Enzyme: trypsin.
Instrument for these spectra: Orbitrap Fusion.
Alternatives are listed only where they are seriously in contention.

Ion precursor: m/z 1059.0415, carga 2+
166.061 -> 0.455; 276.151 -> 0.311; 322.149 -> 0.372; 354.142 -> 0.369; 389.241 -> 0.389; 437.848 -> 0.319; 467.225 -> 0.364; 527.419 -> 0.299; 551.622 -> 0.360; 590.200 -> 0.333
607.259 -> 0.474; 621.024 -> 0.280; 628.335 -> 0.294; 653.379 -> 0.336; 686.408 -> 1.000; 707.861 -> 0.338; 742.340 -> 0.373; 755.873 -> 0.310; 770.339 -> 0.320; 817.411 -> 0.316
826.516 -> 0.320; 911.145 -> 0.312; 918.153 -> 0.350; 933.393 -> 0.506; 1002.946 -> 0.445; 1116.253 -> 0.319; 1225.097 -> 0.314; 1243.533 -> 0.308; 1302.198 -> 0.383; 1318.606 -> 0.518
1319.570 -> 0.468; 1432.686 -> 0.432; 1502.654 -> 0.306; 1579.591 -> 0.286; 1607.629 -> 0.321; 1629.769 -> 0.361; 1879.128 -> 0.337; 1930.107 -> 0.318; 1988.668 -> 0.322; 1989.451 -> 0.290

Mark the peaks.
276.151 (y2 +EK) | 389.241 (y3 +L) | 686.408 (y6 +PTV) | 166.061 (b1 +(fo)-H) | 322.149 (b3 +VG) | 607.259 (b6 +GPM) | 770.339 (b7 +Y) | 933.393 (b8 +Y) | 1318.606 (b13) | 1629.769 (b16 +LPT) | 1243.533 (b12-H2O) | 755.873 (b15-H2O++)

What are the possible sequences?
(fo)-HVGGPMYYAASVGLPTVLEK (very likely, 85%); else none of these (long shot, 15%)

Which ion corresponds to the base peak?
The ion at m/z 686.408 is y6, corresponding to the last 6 residues (PTVLEK), charge 1+.